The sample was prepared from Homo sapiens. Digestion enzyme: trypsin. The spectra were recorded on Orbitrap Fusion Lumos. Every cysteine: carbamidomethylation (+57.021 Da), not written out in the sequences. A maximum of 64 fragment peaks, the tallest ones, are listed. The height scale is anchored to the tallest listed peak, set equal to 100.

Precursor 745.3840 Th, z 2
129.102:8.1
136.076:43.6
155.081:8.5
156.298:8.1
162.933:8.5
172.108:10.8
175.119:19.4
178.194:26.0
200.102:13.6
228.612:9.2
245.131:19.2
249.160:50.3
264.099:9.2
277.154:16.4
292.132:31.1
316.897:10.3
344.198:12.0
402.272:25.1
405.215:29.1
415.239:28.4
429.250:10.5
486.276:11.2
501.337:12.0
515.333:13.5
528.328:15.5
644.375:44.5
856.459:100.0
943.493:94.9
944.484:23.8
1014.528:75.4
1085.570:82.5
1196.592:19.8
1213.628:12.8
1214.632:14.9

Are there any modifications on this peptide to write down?
No modification to report.

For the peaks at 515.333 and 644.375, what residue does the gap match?
The distance between the peaks is 129.042, which fits the residue mass of glutamate (E), 129.043.

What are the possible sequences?
IYQAASPDEGALVR
Confidence: 99%

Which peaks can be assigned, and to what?
y1 175.119
y5 515.333
y6 644.375
y8 856.459
y9 943.493
y10 1014.528
y11 1085.570
y12 1213.628
b2 277.154
b3 405.215
y12-NH3 1196.592
a2 249.160
int(QA-CO) 172.108
int(QA) 200.102
int(YQ) 292.132
imm Y 136.076
y12 M+1 1214.632